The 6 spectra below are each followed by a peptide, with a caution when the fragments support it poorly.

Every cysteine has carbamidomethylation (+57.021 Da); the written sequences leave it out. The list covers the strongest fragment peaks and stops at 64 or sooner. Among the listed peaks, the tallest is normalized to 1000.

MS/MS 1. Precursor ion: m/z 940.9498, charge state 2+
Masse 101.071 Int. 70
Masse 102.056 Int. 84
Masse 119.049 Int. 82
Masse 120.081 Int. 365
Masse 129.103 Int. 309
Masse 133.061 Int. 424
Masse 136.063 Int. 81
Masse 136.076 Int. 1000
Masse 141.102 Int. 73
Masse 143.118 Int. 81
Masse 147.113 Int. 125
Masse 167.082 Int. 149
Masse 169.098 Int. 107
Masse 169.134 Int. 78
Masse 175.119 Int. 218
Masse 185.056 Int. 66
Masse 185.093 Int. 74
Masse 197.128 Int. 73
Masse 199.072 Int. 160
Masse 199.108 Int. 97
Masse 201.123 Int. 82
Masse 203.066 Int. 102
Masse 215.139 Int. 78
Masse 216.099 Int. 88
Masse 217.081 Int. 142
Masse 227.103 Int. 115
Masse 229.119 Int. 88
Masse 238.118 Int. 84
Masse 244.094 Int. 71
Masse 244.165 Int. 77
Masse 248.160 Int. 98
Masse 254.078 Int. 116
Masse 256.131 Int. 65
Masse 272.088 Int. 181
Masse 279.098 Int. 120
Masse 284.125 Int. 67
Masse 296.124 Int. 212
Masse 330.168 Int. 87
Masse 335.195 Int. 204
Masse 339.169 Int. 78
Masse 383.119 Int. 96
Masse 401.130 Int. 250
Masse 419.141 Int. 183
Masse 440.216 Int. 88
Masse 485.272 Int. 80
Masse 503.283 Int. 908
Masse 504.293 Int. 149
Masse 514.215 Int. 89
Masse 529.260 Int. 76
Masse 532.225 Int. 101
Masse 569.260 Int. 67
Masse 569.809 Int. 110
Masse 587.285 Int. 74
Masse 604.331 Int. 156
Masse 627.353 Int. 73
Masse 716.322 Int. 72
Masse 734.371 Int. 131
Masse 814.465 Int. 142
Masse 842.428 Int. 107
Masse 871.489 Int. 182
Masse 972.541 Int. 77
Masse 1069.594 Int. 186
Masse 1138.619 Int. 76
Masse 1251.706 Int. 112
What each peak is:
- y1+ +K, 147.11
- y2+ +T, 248.16
- y3+ +S, 335.20
- y5+ +PA, 503.28
- y6+ +T, 604.33
- y8+ +PL, 814.47
- y9+ +G, 871.49
- y10+ +T, 972.54
- y11+ +P, 1069.59
- b2+ +DS, 203.07
- b4+ +SE, 419.14
- b5+ +L, 532.23
- y1-H2O+, 129.10
- y5-H2O+, 485.27
- y12-H3PO4+, 1138.62
- y12-H3PO4++, 569.81
- y13-H3PO4+, 1251.71
- b2-H2O+, 185.06
- b3-H2O+, 272.09
- b4-H2O+, 401.13
- b5-H2O+, 514.22
- internal PTG-H2O, 238.12
- internal PTG, 256.13
- internal SEL, 330.17
- E immonium, 102.06
Putative peptide: DSSELLS[Phospho]PTGPLTPASTK
Confidence: 99%
Share of listed intensity explained: 43%; Bond coverage: 12 of 17; Organism: Neurospora crassa; Residues whose order the peaks leave open: D1-S2, S3-E4, L6-S7, P11-L12, P14-A15

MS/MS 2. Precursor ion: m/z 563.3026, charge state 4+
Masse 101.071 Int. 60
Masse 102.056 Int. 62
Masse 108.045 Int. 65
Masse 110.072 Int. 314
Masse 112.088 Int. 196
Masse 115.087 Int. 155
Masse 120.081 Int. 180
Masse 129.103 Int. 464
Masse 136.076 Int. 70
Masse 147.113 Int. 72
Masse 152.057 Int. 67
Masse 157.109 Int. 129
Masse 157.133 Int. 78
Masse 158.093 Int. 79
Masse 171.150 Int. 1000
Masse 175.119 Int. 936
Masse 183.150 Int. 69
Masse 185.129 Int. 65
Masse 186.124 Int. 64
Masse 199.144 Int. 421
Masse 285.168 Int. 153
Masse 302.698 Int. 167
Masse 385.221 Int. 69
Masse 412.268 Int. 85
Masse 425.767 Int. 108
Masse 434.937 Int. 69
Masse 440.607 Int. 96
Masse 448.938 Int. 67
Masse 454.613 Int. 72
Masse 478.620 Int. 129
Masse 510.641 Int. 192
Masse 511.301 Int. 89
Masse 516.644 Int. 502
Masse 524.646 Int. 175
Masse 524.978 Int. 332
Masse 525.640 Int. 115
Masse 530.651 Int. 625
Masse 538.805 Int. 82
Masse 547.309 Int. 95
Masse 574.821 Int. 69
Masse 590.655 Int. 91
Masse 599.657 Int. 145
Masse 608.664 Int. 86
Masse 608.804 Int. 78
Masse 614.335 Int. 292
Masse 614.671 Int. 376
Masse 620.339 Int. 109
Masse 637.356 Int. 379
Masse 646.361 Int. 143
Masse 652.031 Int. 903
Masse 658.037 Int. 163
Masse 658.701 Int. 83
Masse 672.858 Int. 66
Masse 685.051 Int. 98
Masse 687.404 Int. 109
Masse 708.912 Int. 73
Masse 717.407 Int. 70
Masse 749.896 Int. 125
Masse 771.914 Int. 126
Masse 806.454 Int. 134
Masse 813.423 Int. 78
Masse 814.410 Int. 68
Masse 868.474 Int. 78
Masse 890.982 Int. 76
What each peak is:
- y1+ +R, 175.12
- y7+, 806.45
- y10++ +GGR, 538.81
- b2+ +VV, 199.14
- y1-H2O+, 157.11
- y1-NH3+, 158.09
- y13-H3PO4++, 672.86
- y15-H3PO4++, 771.91
- b16-NH3++, 813.42
- a2+, 171.15
- internal IAAR, 412.27
- Q immonium, 101.07
- R-NH3 immonium, 112.09
- F immonium, 120.08
Putative peptide: VVIAARPTS[Phospho]AQGGRPTSAFKR
Confidence: 80%
Also possible: VVIAARPT[Phospho]SAQGGRPTSAFKR 10%
These differ only in where the modification sits.
Organism: Neurospora crassa

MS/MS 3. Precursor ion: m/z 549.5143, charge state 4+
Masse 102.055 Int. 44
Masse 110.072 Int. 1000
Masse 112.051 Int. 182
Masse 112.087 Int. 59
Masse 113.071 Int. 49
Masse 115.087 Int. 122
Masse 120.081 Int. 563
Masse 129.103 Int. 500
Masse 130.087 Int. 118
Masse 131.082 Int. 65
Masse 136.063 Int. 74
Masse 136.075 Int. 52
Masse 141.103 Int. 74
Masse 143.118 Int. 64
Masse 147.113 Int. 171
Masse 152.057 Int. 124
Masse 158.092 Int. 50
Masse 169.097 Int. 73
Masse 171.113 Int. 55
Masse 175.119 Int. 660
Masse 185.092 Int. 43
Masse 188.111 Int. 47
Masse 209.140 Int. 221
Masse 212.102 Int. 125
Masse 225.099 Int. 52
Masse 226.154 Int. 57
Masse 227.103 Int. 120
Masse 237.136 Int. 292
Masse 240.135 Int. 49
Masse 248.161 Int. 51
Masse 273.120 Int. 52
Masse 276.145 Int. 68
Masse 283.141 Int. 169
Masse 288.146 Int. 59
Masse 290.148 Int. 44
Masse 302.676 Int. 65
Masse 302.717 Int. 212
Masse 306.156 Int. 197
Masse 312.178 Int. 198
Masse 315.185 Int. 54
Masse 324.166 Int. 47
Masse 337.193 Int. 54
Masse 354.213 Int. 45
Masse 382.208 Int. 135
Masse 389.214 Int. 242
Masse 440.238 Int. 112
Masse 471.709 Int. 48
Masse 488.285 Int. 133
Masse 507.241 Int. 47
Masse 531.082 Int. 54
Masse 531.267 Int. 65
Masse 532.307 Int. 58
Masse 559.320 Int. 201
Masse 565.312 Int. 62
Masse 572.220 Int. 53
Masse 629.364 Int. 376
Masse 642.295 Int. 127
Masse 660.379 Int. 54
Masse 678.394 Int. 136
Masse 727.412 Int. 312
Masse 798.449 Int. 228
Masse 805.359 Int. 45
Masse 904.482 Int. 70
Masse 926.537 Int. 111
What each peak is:
- y1+ +R, 175.12
- y2+ +D, 290.15
- y3+ +V, 389.21
- y4+ +V, 488.29
- y5+ +A, 559.32
- y7+ +PA, 727.41
- y8+ +A, 798.45
- y9+ +K, 926.54
- y10++ +H, 532.31
- b2+ +HV, 237.14
- b5+ +S[Phospho]PA, 572.22
- y1-NH3+, 158.09
- y2-NH3+, 273.12
- b3-H3PO4+, 306.16
- b6-H3PO4+, 531.27
- a2+, 209.14
- internal PA-CO, 141.10
- internal AV-CO, 143.12
- internal PA, 169.10
- internal AV, 171.11
- internal SH, 225.10
- internal APA, 240.14
- H immonium, 110.07
- R-NH3 immonium, 112.09
Putative peptide: HVS[Phospho]PAGTGNGSSHKAPAAVVDR
Confidence: 70%
Also possible: HVSPAGT[Phospho]GNGSSHKAPAAVVDR 10%; HVSPAGTGNGS[Phospho]SHKAPAAVVDR 10%; HVSPAGTGNGSS[Phospho]HKAPAAVVDR 5%
These differ only in where the modification sits.
Organism: Neurospora crassa

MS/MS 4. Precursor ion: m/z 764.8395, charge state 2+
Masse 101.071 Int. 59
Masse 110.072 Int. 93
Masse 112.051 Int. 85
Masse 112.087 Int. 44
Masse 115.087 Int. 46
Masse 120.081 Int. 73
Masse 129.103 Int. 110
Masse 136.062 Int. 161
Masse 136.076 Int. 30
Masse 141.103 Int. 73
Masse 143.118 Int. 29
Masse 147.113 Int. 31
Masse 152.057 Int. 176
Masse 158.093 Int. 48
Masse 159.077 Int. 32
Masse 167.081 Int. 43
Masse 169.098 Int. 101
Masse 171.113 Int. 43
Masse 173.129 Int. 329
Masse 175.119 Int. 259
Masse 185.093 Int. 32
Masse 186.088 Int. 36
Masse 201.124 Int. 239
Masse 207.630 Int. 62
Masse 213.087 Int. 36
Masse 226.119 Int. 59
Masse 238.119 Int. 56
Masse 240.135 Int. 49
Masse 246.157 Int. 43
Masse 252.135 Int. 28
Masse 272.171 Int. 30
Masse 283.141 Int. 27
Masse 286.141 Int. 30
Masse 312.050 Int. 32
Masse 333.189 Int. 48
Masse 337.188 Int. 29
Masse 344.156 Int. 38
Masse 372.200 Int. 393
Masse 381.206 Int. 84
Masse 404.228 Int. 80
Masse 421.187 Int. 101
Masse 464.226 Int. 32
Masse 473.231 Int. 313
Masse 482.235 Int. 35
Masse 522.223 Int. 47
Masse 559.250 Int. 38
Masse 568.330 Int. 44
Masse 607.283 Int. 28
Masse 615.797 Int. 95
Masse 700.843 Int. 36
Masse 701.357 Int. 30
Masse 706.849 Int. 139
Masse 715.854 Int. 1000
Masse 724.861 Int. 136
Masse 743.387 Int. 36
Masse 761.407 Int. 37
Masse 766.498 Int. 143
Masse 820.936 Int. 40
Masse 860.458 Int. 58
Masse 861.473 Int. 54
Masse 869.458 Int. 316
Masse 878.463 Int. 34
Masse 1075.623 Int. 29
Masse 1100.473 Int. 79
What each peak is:
- y1+ +R, 175.12
- y2+ +A, 246.16
- y3+ +S, 333.19
- y4+ +A, 404.23
- y8++, 421.19
- y10++ +SD, 522.22
- b2+ +SL, 201.12
- y1-NH3+, 158.09
- y8-H3PO4+, 743.39
- y8-H3PO4++, 372.20
- y10-H3PO4++, 473.23
- y12-H3PO4++, 559.25
- y13-H3PO4++, 615.80
- a2+, 173.13
- p-H3PO4++, 715.85
- internal IG-CO, 143.12
- internal AS, 159.08
- internal IG, 171.11
- internal IGD, 286.14
- R-NH3 immonium, 112.09
Putative peptide: SLIGDSDGGRS[Phospho]ASAR
Confidence: 85%
Also possible: SLIGDS[Phospho]DGGRSASAR 15%
These differ only in where the modification sits.
Share of listed intensity explained: 52%; Bond coverage: 7 of 14; Organism: Neurospora crassa; Residues whose order the peaks leave open: S1-L2, I3-D5, S6-D7, G8-S11

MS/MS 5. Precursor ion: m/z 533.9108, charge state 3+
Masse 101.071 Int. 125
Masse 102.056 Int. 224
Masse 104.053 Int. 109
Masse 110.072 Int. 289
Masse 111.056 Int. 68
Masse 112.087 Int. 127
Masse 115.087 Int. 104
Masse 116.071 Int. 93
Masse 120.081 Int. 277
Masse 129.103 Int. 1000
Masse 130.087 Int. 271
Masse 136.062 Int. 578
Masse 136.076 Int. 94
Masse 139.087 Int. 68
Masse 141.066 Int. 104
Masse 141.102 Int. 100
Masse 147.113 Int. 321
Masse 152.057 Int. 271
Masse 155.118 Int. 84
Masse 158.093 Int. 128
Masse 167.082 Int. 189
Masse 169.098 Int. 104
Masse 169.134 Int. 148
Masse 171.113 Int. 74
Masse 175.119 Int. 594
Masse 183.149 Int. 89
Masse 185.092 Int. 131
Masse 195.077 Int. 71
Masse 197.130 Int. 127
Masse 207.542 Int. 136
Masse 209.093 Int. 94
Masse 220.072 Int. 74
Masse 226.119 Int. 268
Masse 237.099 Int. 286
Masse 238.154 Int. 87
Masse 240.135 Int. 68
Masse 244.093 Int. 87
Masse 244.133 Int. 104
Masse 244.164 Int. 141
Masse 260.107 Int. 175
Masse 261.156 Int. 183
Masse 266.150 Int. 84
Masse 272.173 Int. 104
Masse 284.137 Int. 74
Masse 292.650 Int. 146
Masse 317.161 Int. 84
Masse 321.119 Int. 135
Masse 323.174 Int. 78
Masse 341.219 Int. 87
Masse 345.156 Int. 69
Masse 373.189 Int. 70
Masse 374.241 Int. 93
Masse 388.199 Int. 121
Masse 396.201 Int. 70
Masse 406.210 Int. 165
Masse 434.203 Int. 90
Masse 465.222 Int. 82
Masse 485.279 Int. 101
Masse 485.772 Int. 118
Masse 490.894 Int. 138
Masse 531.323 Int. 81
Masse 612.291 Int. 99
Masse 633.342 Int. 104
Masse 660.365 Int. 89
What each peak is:
- y1+ +R, 175.12
- y4+ +DLK, 531.32
- y5+ +E, 660.37
- b3+ +[Gln->pyro-Glu]-QRQ, 396.20
- y1-NH3+, 158.09
- b4-H3PO4+, 465.22
- b5-H3PO4+, 612.29
- Q immonium, 101.07
- E immonium, 102.06
- R-NH3 immonium, 112.09
- F immonium, 120.08
Putative peptide: [Gln->pyro-Glu]-QRQS[Phospho]FTEEDLKR
Confidence: 75%
Also possible: [Gln->pyro-Glu]-QRQSFT[Phospho]EEDLKR 15%
These differ only in where the modification sits.
Organism: Neurospora crassa

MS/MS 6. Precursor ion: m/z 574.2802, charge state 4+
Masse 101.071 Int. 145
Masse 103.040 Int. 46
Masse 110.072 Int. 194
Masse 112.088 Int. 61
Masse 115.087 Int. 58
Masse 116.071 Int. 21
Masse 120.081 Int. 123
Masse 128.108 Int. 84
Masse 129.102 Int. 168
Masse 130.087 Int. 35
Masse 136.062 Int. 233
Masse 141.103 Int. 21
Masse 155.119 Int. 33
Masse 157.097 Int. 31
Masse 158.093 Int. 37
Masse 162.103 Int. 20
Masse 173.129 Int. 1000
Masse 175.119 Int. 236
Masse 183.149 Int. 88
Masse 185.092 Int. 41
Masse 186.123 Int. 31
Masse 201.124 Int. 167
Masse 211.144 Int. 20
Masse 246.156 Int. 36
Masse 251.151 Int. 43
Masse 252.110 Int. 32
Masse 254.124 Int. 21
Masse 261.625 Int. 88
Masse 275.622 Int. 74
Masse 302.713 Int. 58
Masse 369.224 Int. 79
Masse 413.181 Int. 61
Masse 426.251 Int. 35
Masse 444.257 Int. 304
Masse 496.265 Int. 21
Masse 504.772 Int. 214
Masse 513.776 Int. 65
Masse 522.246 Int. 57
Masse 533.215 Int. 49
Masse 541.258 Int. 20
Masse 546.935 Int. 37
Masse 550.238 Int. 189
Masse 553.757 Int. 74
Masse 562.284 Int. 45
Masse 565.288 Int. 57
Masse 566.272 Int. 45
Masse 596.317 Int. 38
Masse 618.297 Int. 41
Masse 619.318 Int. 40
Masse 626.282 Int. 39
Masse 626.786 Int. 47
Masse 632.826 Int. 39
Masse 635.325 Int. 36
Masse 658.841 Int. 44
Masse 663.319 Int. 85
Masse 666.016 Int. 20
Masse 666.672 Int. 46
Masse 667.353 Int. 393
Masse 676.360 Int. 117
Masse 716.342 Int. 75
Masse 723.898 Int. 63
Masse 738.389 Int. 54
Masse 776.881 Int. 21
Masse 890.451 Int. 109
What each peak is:
- y1+ +R, 175.12
- y2+ +A, 246.16
- y4+ +PT, 444.26
- y9++, 553.76
- y12++ +PID, 716.34
- b2+ +TV, 201.12
- y1-NH3+, 158.09
- y4-H2O+, 426.25
- y7-H3PO4+, 738.39
- y9-H3PO4++, 504.77
- y10-H3PO4++, 562.28
- y12-H3PO4++, 667.35
- y13-H3PO4++, 723.90
- a2+, 173.13
- internal PS-CO, 157.10
- internal LP-CO, 183.15
- internal PS, 185.09
- internal LP, 211.14
- internal HL, 251.15
- internal NH, 252.11
- internal PSNN, 413.18
- internal PSNNH, 550.24
- internal PIDNR, 596.32
- internal PSNNHL, 663.32
- H immonium, 110.07
- R-NH3 immonium, 112.09
Putative peptide: TVPSNNHLPIDNRPNT[Phospho]PTAR
Confidence: 90%
Share of listed intensity explained: 61%; Bond coverage: 6 of 19; Organism: Neurospora crassa; Residues whose order the peaks leave open: T1-V2, P3-L8, P9-D11, N12-T16, P17-T18

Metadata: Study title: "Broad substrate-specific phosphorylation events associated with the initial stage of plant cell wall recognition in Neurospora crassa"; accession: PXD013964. Biological source: Neurospora crassa. Proteolytic enzyme: trypsin. Analysis was carried out on Q Exactive.